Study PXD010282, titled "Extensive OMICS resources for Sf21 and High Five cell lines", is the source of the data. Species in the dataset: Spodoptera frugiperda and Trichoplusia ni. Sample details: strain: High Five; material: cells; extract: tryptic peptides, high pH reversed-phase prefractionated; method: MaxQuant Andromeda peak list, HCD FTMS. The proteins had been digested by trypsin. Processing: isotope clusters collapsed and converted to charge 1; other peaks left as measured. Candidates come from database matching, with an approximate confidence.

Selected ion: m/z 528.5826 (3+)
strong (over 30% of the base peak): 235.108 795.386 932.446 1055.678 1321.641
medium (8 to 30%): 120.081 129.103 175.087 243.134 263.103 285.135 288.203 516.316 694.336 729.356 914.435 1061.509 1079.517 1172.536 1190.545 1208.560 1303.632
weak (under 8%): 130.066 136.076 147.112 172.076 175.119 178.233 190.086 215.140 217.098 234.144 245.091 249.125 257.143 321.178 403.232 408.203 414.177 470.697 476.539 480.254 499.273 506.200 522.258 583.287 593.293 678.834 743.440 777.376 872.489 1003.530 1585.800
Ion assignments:
| m/z | ion |
|---|---|
| 120.081 | imm. F |
| 129.103 | y1-H2O |
| 147.112 | y1 |
| 215.140 | internal-LE-CO |
| 234.144 | y2 |
| 235.108 | a2 |
| 243.134 | internal-LE |
| 245.091 | b2-H2O |
| 257.143 | internal-FH-CO |
| 263.103 | b2 |
| 285.135 | internal-FH |
| 321.178 | y3 |
| 408.203 | y4 |
| 414.177 | internal-EFH |
| 593.293 | y6 |
| 694.336 | y7 |
| 777.376 | y8-H2O |
| 795.386 | y8 |
| 914.435 | y9-H2O |
| 932.446 | y9 |
| 1061.509 | y10-H2O |
| 1079.517 | y10 |
| 1190.545 | y11-H2O |
| 1208.560 | y11 |
| 1303.632 | y12-H2O |
| 1321.641 | y12 |
Ranking:
#1 DFLEFHTTNASSSK, probability 99%
Modified residues: none
Chemical formula: C69H102N18O25
Monoisotopic mass: 1582.7264 Da
Mass error: -0.2 ppm
Intensity explained: 75%
Cleavages seen: 11 of 13
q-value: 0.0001
Observed mass: 1582.726 Da
Residues the ladder does not order: D1-F2, N9-A10